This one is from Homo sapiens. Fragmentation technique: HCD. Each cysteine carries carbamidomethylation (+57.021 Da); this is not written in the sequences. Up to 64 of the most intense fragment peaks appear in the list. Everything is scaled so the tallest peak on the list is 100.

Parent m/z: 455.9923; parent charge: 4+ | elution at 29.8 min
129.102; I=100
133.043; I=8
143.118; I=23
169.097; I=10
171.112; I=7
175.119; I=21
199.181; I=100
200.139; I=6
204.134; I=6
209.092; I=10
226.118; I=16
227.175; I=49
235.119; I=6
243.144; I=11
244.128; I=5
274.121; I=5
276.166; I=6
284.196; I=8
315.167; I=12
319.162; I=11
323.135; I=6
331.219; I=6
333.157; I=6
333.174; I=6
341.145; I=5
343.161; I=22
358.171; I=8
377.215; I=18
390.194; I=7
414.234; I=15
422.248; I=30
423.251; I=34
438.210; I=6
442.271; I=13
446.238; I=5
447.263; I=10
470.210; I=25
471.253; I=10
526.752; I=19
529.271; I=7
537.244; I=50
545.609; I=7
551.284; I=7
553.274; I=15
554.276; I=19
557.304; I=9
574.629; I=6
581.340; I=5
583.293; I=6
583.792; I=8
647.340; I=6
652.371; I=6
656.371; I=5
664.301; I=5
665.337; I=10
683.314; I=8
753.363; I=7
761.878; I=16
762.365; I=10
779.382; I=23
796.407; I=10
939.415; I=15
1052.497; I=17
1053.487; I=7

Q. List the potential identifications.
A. VAKDNKILCNKCTTR
Confidence in the match: very strong, 99%

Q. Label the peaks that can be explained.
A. {"imm(C(cam))": 133.043, "a2": 143.118, "b2": 171.112, "y1": 175.119, "y2": 276.166, "int(AKD)": 315.167, "y5^2": 333.174, "int(KDN)": 358.171, "y3": 377.215, "y6^2": 390.194, "b4": 414.234, "y7^2": 470.210, "int(DNKI)": 471.253, "y8^2": 526.752, "y4": 537.244, "y14^3": 574.629, "y9^2": 583.293, "y9^2 iso1": 583.792, "y10^2": 647.340, "b6": 656.371, "y5": 665.337, "y12-NH3^2": 753.363, "y12^2": 761.878, "y6": 779.382, "y7": 939.415, "y8": 1052.497}